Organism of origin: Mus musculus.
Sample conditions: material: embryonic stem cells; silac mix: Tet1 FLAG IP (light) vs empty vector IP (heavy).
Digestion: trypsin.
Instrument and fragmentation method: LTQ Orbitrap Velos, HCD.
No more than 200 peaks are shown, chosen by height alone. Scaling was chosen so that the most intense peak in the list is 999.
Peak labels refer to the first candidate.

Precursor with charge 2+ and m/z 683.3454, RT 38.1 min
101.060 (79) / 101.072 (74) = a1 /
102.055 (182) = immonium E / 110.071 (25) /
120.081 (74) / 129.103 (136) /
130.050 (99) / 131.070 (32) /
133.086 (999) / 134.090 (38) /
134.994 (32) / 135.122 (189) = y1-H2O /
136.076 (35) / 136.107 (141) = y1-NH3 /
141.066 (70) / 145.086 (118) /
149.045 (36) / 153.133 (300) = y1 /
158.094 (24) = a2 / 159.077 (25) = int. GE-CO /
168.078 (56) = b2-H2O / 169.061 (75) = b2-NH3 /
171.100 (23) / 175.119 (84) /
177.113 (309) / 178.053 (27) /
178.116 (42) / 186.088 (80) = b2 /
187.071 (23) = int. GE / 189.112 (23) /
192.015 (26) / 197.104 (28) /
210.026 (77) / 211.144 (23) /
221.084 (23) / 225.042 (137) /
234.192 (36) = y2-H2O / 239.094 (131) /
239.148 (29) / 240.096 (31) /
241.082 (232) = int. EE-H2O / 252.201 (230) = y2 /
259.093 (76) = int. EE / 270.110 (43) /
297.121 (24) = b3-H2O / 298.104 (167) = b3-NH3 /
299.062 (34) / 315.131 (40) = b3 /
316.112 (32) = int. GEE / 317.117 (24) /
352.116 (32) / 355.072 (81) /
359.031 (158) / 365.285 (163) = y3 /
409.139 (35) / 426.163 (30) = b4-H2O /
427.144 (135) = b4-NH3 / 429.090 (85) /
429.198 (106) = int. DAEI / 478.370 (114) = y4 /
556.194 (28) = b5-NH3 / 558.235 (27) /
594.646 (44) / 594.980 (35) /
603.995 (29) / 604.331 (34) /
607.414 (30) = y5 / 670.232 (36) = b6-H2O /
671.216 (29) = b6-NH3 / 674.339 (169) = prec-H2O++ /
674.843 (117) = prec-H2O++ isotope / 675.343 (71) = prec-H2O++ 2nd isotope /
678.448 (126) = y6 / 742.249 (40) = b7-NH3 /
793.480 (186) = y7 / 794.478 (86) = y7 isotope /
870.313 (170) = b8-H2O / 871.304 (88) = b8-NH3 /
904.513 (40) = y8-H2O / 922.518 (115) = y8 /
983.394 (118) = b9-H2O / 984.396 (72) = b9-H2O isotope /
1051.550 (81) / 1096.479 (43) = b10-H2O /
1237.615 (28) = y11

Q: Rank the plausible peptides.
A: QGEEEDAEIIVK[+6.0201], almost certain

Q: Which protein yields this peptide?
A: Poly(U)-binding-splicing factor PUF60 (Puf60, Q3UEB3), residues 508 to 519.